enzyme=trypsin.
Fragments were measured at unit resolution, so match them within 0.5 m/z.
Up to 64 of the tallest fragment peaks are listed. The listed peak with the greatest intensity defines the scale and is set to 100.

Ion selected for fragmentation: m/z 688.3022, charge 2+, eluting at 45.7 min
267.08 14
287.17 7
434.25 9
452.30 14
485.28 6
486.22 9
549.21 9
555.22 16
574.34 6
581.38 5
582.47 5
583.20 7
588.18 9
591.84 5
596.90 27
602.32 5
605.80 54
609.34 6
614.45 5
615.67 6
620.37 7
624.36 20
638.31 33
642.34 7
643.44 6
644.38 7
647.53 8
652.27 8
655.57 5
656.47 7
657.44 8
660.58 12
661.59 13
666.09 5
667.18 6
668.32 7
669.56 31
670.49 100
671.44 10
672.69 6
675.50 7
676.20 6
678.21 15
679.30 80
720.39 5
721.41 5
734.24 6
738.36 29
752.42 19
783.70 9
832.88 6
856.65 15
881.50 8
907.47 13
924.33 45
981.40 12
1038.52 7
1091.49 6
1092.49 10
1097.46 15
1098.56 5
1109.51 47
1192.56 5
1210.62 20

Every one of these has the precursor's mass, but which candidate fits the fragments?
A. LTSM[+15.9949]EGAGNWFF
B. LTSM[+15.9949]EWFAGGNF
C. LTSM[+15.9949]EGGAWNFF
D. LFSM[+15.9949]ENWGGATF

LFSM[+15.9949]ENWGGATF, listed as D. The matched b and y ions number 2 for A, 1 for B, 1 for C and 12 for D.

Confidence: confident
Peaks accounted for:
- 267.08: y2
- 452.30: y5
- 638.31: y6
- 752.42: y7
- 881.50: y8
- 624.36: b5
- 738.36: b6
- 924.33: b7
- 981.40: b8
- 1038.52: b9
- 1109.51: b10
- 1210.62: b11
- 434.25: y5-H2O
- 620.37: y6-H2O
- 1097.46: y10-H2O
- 720.39: b6-H2O
- 721.41: b6-NH3
- 907.47: b7-NH3
- 1091.49: b10-H2O
- 1092.49: b10-NH3
- 1192.56: b11-H2O
- 679.30: parent-H2O^2
- 1098.56: y10-H2O M+1